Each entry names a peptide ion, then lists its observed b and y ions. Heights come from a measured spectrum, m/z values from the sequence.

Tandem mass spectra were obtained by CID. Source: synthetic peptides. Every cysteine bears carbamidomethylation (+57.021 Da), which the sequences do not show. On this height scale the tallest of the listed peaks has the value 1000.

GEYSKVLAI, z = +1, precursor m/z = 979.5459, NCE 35
* 350.135 (20) <b3>
* 437.167 (60) <b4>
* 543.386 (20) <y5>
* 565.262 (100) <b5>
* 630.419 (30) <y6>
* 664.330 (440) <b6>
* 777.414 (610) <b7>
* 793.482 (40) <y7>
* 848.451 (1000) <b8>

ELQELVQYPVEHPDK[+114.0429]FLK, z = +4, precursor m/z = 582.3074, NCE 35
* 325.205 (10) <y4++>
* 333.519 (20) <y7+++>
* 371.193 (20) <b3>
* 441.907 (240) <y10+++>
* 496.261 (160) <y11+++>
* 500.235 (20) <b4>
* 538.947 (290) <y12+++>
* 564.296 (10) <y8++>
* 571.970 (340) <y13+++>
* 609.665 (110) <y14+++>
* 613.319 (130) <b5>
* 613.830 (40) <y9++>
* 652.679 (100) <y15+++>
* 662.356 (1000) <y10++>
* 689.678 (20) <b16+++>
* 695.365 (130) <y16+++>
* 712.388 (70) <b6>
* 743.888 (230) <y11++>
* 807.917 (110) <y12++>
* 840.446 (100) <b7>
* 857.452 (20) <y13++>
* 1003.509 (20) <b8>

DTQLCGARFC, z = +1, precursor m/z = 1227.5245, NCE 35
* 610.277 (20) <y5>
* 746.314 (10) <b7>
* 770.307 (10) <y6>
* 883.391 (20) <y7>
* 902.415 (110) <b8>
* 1011.450 (20) <y8>
* 1049.483 (90) <b9>
* 1112.498 (1000) <y9>

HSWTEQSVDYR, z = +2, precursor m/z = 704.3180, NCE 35
* 225.098 (110) <b2>
* 321.138 (30) <b5++>
* 338.182 (910) <y2>
* 411.178 (60) <b3>
* 428.683 (10) <b7++>
* 448.709 (10) <y7++>
* 453.209 (50) <y3>
* 512.225 (30) <b4>
* 552.278 (40) <y4>
* 592.273 (40) <y9++>
* 617.262 (110) <b10++>
* 635.789 (50) <y10++>
* 639.310 (190) <y5>
* 641.268 (80) <b5>
* 767.368 (110) <y6>
* 769.326 (70) <b6>
* 856.358 (40) <b7>
* 896.411 (110) <y7>
* 955.427 (170) <b8>
* 997.458 (280) <y8>
* 1070.454 (1000) <b9>
* 1183.538 (490) <y9>
* 1233.517 (50) <b10>
* 1270.570 (210) <y10>

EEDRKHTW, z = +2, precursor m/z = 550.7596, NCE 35
* 205.097 (118) <y1>
* 259.092 (39) <b2>
* 286.153 (78) <y4++>
* 306.145 (274) <y2>
* 364.204 (98) <y5++>
* 374.119 (177) <b3>
* 398.191 (20) <b6++>
* 421.717 (255) <y6++>
* 443.204 (431) <y3>
* 448.715 (1000) <b7++>
* 486.238 (510) <y7++>
* 658.315 (392) <b5>
* 727.400 (137) <y5>
* 795.374 (98) <b6>
* 842.427 (59) <y6>

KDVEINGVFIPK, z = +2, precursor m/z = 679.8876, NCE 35
* 244.129 (370) <b2>
* 343.198 (40) <b3>
* 357.250 (70) <y3>
* 387.729 (50) <y7++>
* 444.271 (10) <y8++>
* 472.240 (70) <b4>
* 504.318 (70) <y4>
* 508.792 (30) <y9++>
* 558.327 (10) <y10++>
* 585.324 (70) <b5>
* 603.386 (30) <y5>
* 606.835 (310) <b11++>
* 615.840 (120) <y11++>
* 660.408 (80) <y6>
* 699.367 (40) <b6>
* 756.389 (20) <b7>
* 774.451 (200) <y7>
* 855.457 (90) <b8>
* 887.535 (170) <y8>
* 1002.525 (190) <b9>
* 1016.578 (180) <y9>
* 1115.646 (1000) <y10>
* 1212.662 (320) <b11>
* 1230.673 (290) <y11>

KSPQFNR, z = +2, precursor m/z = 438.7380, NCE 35
* 175.119 (140) <y1>
* 216.134 (140) <b2>
* 221.126 (20) <b4++>
* 282.648 (40) <y4++>
* 289.162 (50) <y2>
* 294.661 (30) <b5++>
* 313.187 (20) <b3>
* 331.174 (540) <y5++>
* 374.690 (200) <y6++>
* 564.289 (60) <y4>
* 588.314 (30) <b5>
* 661.342 (1000) <y5>
* 702.357 (40) <b6>
* 748.374 (590) <y6>

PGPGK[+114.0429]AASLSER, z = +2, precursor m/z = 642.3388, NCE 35
* 304.162 (10) <y2>
* 309.156 (20) <b4>
* 391.194 (60) <y3>
* 488.265 (40) <y8++>
* 504.278 (40) <y4>
* 516.775 (30) <y9++>
* 551.294 (130) <b5>
* 565.302 (1000) <y10++>
* 591.310 (130) <y5>
* 593.812 (230) <y11++>
* 622.331 (60) <b6>
* 662.347 (180) <y6>
* 693.368 (50) <b7>
* 733.384 (340) <y7>
* 780.400 (20) <b8>
* 893.484 (40) <b9>
* 975.522 (40) <y8>
* 980.516 (10) <b10>
* 1032.543 (40) <y9>
* 1109.559 (30) <b11>
* 1129.596 (30) <y10>
* 1186.617 (20) <y11>

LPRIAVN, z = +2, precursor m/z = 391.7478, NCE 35
* 133.061 (360) <y1>
* 211.144 (30) <b2>
* 232.129 (90) <y2>
* 276.187 (10) <b5++>
* 303.166 (20) <y3>
* 325.721 (110) <b6++>
* 335.206 (140) <y6++>
* 367.245 (30) <b3>
* 416.250 (30) <y4>
* 480.329 (30) <b4>
* 551.366 (190) <b5>
* 572.352 (50) <y5>
* 650.435 (1000) <b6>
* 669.404 (90) <y6>

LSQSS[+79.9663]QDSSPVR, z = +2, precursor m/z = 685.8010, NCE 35
* 201.123 (10) <b2>
* 274.187 (30) <y2>
* 329.182 (110) <b3>
* 330.669 (20) <y6++>
* 371.240 (1000) <y3>
* 416.214 (100) <b4>
* 458.272 (570) <y4>
* 521.714 (30) <y9++>
* 545.304 (530) <y5>
* 583.212 (30) <b5>
* 585.743 (470) <y10++>
* 629.259 (350) <y11++>
* 660.331 (360) <y6>
* 711.271 (60) <b6>
* 788.390 (210) <y7>
* 826.298 (250) <b7>
* 913.330 (80) <b8>
* 955.388 (230) <y8>
* 1000.362 (80) <b9>
* 1042.420 (330) <y9>
* 1196.483 (70) <b11>
* 1257.511 (20) <y11>

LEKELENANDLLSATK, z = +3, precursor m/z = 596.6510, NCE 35
* 186.118 (20) <b3++>
* 243.134 (240) <b2>
* 248.160 (60) <y2>
* 260.160 (30) <y5++>
* 307.181 (10) <b5++>
* 316.703 (20) <y6++>
* 319.198 (130) <y3>
* 371.229 (10) <b3>
* 371.703 (100) <b6++>
* 374.216 (20) <y7++>
* 406.230 (870) <y4>
* 428.724 (230) <b7++>
* 431.237 (160) <y8++>
* 464.243 (360) <b8++>
* 466.756 (300) <y9++>
* 500.271 (40) <b4>
* 519.314 (1000) <y5>
* 521.264 (380) <b9++>
* 523.777 (40) <y10++>
* 578.778 (530) <b10++>
* 588.299 (110) <y11++>
* 613.356 (60) <b5>
* 632.398 (510) <y6>
* 635.320 (280) <b11++>
* 644.841 (10) <y12++>
* 691.862 (240) <b12++>
* 709.362 (50) <y13++>
* 735.378 (110) <b13++>
* 742.398 (50) <b6>
* 747.425 (480) <y7>
* 770.896 (60) <b14++>
* 773.410 (600) <y14++>
* 821.420 (180) <b15++>
* 837.931 (100) <y15++>
* 856.441 (340) <b7>
* 861.468 (460) <y8>
* 927.478 (160) <b8>
* 932.505 (240) <y9>
* 1041.521 (20) <b9>
* 1046.548 (10) <y10>
* 1156.548 (40) <b10>
* 1269.632 (20) <b11>

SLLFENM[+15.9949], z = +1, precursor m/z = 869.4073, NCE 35
* 280.096 (170) <y2>
* 314.207 (30) <b3>
* 409.139 (220) <y3>
* 461.276 (70) <b4>
* 556.207 (1000) <y4>
* 590.318 (260) <b5>
* 669.291 (810) <y5>
* 704.361 (390) <b6>
* 782.375 (10) <y6>